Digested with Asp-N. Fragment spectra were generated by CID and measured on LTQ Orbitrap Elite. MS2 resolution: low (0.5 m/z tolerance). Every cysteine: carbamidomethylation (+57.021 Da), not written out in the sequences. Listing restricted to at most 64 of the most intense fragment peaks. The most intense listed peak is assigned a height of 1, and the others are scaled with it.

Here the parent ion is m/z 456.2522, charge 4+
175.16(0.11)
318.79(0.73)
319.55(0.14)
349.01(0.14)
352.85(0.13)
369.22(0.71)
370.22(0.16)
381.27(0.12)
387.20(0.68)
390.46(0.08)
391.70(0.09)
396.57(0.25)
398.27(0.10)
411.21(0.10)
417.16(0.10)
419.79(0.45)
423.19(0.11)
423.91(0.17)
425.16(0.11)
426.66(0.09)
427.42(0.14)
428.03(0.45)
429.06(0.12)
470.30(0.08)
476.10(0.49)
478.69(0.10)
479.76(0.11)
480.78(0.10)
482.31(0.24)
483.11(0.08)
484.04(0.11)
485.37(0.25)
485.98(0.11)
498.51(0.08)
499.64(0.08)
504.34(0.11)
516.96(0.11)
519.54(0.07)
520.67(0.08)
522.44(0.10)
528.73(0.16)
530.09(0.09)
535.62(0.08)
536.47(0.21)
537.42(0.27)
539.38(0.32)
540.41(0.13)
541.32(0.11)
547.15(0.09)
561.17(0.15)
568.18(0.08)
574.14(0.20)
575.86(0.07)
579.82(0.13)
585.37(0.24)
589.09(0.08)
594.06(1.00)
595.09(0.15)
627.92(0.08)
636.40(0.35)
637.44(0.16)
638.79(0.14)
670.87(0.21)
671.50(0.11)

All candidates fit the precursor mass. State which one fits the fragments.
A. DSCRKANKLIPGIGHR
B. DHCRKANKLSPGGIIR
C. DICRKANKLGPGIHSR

Candidate A. Matching b and y ions: 16 for A, 3 for B and 6 for C.

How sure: 99%
Peak labels: {"594.06": "b(10)++", "318.79": "y(6)++", "369.22": "y(3)", "636.40": "y(6)", "539.38": "y(5)", "537.42": "b(9)++", "482.31": "y(4)", "670.87": "b(12)++", "370.22": "y(3) M+1", "637.44": "y(6) M+1", "540.41": "y(5) M+1", "175.16": "y(1)", "483.11": "y(4) M+1"}